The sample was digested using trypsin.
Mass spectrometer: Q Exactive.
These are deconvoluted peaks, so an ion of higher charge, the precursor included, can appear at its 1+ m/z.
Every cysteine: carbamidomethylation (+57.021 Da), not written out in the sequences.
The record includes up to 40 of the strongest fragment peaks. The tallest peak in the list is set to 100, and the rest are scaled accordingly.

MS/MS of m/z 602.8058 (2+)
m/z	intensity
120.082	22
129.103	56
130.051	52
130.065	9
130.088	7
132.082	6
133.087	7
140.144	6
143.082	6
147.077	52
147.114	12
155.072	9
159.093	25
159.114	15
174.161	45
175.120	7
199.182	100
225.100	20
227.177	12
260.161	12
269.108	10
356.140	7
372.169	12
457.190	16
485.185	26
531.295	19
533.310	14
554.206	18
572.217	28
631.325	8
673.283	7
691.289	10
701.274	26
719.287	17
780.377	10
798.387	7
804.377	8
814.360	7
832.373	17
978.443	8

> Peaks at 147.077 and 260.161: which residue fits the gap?
A difference of 113.084 is observed; it matches leucine or isoleucine (L/I), residue mass 113.084.

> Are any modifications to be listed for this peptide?
None to report.

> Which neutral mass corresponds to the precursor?
A neutral mass of 1203.597 Da follows from (m/z − 1.00728) × 2.

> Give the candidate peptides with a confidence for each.
LISEMHSFIQ
Estimated confidence: 99%

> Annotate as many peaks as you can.
m/z 120.082: F immonium
m/z 130.051: y1-NH3
m/z 147.077: y1
m/z 199.182: a2
m/z 227.177: b2
m/z 260.161: y2
m/z 356.140: int. MHS
m/z 372.169: int. HSF
m/z 485.185: int. SEMH
m/z 631.325: y5
m/z 780.377: b7-H2O
m/z 798.387: b7
m/z 978.443: y8